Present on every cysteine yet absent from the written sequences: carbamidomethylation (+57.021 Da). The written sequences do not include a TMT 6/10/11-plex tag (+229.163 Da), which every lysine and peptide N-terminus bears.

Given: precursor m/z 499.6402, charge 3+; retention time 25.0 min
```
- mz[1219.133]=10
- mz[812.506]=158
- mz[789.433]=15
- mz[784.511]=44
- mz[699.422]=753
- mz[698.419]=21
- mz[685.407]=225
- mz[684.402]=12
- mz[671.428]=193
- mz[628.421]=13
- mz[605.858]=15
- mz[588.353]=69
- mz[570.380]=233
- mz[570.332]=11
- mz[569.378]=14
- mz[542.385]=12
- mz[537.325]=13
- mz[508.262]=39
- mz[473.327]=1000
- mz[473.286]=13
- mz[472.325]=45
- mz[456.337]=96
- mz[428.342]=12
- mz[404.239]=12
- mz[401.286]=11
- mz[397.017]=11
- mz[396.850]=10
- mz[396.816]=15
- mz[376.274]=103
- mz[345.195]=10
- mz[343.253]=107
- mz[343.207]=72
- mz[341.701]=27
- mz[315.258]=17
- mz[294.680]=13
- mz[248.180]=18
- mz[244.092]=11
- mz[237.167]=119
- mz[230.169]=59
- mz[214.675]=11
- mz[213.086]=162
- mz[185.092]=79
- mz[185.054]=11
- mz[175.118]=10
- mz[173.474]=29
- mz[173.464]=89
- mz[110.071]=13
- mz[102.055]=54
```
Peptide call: LINELPDPK (99%)
PTMs: only the fixed ones
Calculated monoisotopic mass: 1495.9016 Da
Backbone bonds with an ion: 8 of 8
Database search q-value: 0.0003
Species: Chaetomium thermophilum
Order not shown by the fragments: none
Fragment ions:
```
- mz[1219.133]=10 unassigned
- mz[812.506]=158 b5
- mz[789.433]=15 unassigned
- mz[784.511]=44 a5
- mz[699.422]=753 b4
- mz[698.419]=21 unassigned
- mz[685.407]=225 y4
- mz[684.402]=12 unassigned
- mz[671.428]=193 a4
- mz[628.421]=13 unassigned
- mz[605.858]=15 unassigned
- mz[588.353]=69 y3
- mz[570.380]=233 b3
- mz[570.332]=11 unassigned
- mz[569.378]=14 unassigned
- mz[542.385]=12 a3
- mz[537.325]=13 unassigned
- mz[508.262]=39 unassigned
- mz[473.327]=1000 y2
- mz[473.286]=13 unassigned
- mz[472.325]=45 unassigned
- mz[456.337]=96 b2
- mz[428.342]=12 a2
- mz[404.239]=12 unassigned
- mz[401.286]=11 unassigned
- mz[397.017]=11 unassigned
- mz[396.850]=10 unassigned
- mz[396.816]=15 unassigned
- mz[376.274]=103 y1
- mz[345.195]=10 unassigned
- mz[343.253]=107 b1
- mz[343.207]=72 y4(2+)
- mz[341.701]=27 unassigned
- mz[315.258]=17 a1
- mz[294.680]=13 y3(2+)
- mz[248.180]=18 unassigned
- mz[244.092]=11 int(NE)
- mz[237.167]=119 y2(2+)
- mz[230.169]=59 tag ion
- mz[214.675]=11 unassigned
- mz[213.086]=162 int(PD)
- mz[185.092]=79 int(PD-28)
- mz[185.054]=11 unassigned
- mz[175.118]=10 unassigned
- mz[173.474]=29 unassigned
- mz[173.464]=89 unassigned
- mz[110.071]=13 unassigned
- mz[102.055]=54 imm(E)
```

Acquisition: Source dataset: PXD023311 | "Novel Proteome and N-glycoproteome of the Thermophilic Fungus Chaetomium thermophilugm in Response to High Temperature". The biological source of the sample is Thermochaetoides thermophila. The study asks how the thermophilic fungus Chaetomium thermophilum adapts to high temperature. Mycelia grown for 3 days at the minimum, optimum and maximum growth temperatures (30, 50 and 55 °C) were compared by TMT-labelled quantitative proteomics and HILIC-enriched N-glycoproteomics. Sample details: strain: CGMCC 3.17990; material: mycelium; medium: CCM medium; time: 3 days growth; temperature: 30, 50 and 55 °C mixed in one TMT set; fraction: 1. Peptides were generated by digestion with trypsin. The mass spectrometer used was Q Exactive Plus, with HCD as the fragmentation method.